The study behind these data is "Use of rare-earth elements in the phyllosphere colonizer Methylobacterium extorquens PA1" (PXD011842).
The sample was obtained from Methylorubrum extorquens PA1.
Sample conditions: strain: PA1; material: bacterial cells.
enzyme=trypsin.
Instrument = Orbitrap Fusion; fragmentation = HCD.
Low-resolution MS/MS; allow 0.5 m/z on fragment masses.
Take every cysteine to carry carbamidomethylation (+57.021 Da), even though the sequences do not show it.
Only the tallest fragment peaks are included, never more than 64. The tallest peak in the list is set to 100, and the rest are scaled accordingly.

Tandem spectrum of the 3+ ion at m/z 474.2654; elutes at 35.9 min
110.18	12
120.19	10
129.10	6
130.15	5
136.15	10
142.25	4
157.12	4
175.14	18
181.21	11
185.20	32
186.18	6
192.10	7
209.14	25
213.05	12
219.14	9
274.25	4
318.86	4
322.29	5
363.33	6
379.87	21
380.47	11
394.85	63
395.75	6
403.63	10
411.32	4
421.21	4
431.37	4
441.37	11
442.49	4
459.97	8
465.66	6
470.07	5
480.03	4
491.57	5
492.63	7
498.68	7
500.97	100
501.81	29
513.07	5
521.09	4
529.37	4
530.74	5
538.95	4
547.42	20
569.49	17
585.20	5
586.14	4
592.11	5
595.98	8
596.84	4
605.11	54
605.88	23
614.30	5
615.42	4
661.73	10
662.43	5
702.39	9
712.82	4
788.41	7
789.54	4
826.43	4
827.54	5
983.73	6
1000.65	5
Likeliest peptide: VIAHPDTGWLRR 0.99
Molecular formula: C64H101N21O16 | Calculated monoisotopic mass: 1419.7735 Da | Intensity explained: 52% | Cleavages seen: 6 of 11 | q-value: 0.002 | Protein's organism: Methylorubrum extorquens | Measured neutral mass: 1419.774 Da | Order not fixed by the main ion series: P5-D6, T7-R11
Assigned peaks: 500.97 y8^2, 394.85 y6^2, 605.11 y10^2, 185.20 a2, 379.87 y9^3, 175.14 y1, 569.49 y9^2, 110.18 immonium H, 213.05 b2, 441.37 y11^3, 403.63 y10^3, 661.73 y11^2, 788.41 y6, 1000.65 y8, 421.21 b4, 789.54 y6 M+1